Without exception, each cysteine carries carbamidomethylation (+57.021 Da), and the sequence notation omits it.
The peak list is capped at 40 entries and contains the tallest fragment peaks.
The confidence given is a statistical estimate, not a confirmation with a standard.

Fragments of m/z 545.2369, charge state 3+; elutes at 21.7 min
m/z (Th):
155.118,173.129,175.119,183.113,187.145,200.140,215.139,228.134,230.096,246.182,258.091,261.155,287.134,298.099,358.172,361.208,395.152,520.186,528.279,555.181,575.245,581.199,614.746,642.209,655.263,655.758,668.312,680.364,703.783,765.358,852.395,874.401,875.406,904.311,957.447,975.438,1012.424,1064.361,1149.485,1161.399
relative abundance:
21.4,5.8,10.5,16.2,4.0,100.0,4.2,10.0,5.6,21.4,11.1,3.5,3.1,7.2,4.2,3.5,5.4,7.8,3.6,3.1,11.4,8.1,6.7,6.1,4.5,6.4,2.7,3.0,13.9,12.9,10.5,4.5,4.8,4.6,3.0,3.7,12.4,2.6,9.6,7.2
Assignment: NIPCHCSPCFDVK, probability 0.99
Mods: only the fixed ones
Formula: C68H104N20O21S3
Matched intensity: 68%
Bonds covered: 9 of 12
Neutral mass: 1632.689 Da
Peak labels: 200.14: a2 | 228.13: b2 | 230.10: internal-PC-CO | 246.18: y2 | 258.09: internal-PC | 298.10: internal-CH | 361.21: y3 | 395.15: internal-PCH | 520.19: internal-PCFD | 555.18: internal-PCHC | 575.25: y9^2+ | 642.21: internal-PCHCS | 655.26: y10^2+ | 655.76: y10^2+ isotope | 668.31: y5 | 703.78: y11^2+ | 765.36: y6 | 852.40: y7 | 1012.42: y8 | 1149.49: y9

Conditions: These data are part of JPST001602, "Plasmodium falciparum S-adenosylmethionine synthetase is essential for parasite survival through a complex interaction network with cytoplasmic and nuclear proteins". Conditions of this sample: organism: Plasmodium falciparum; strain: NF54; extract: streptavidin pull-down of biotinylated proteins; method: nanoLC-MS/MS Orbitrap Exploris 480 DDA positive mode. Digestion protease: trypsin. Fragmentation was done with HCD.